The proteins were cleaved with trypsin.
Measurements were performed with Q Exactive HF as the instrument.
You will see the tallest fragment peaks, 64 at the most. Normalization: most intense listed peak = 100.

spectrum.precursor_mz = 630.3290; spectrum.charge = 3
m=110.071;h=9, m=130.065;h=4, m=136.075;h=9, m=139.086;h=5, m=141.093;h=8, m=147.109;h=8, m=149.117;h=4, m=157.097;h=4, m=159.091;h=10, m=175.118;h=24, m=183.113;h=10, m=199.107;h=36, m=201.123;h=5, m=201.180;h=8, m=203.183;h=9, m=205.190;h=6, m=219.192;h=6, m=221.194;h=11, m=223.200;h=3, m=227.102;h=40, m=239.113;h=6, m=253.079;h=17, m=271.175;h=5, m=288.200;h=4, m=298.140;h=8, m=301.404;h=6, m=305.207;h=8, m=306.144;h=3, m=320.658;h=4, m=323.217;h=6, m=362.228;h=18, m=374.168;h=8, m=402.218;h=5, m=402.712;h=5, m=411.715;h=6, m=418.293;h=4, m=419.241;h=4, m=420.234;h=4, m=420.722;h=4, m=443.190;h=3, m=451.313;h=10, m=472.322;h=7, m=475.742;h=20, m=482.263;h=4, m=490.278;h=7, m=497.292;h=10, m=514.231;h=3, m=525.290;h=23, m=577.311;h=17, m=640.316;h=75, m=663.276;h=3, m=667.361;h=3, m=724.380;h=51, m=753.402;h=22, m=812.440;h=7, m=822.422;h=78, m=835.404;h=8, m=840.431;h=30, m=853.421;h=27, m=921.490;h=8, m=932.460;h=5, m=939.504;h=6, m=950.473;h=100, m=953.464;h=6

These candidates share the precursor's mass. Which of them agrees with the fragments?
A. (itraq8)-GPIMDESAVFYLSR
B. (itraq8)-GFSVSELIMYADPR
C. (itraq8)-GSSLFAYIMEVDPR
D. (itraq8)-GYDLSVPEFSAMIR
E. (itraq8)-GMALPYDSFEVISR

D. Series b and y, matched ions: 2 for A, 2 for B, 2 for C, 15 for D and 2 for E.

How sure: 99%
Fragment matches:
950.473 → y8
822.422 → b5-H2O
640.316 → b3
724.380 → y6
227.102 → internal PE
199.107 → internal PE-CO
840.431 → b5
853.421 → y7
175.118 → y1
525.290 → b2
753.402 → b4
475.742 → y8++
362.228 → b1
577.311 → y5
183.113 → internal LS-H2O
136.075 → Y immonium
921.490 → b6-H2O
835.404 → y7-H2O
374.168 → internal PEF
490.278 → y4
812.440 → a5
939.504 → b6
271.175 → y2-NH3
932.460 → y8-H2O
201.123 → internal LS
402.218 → y3-NH3
419.241 → y3
288.200 → y2
663.276 → internal PEFSAM
306.144 → internal FSA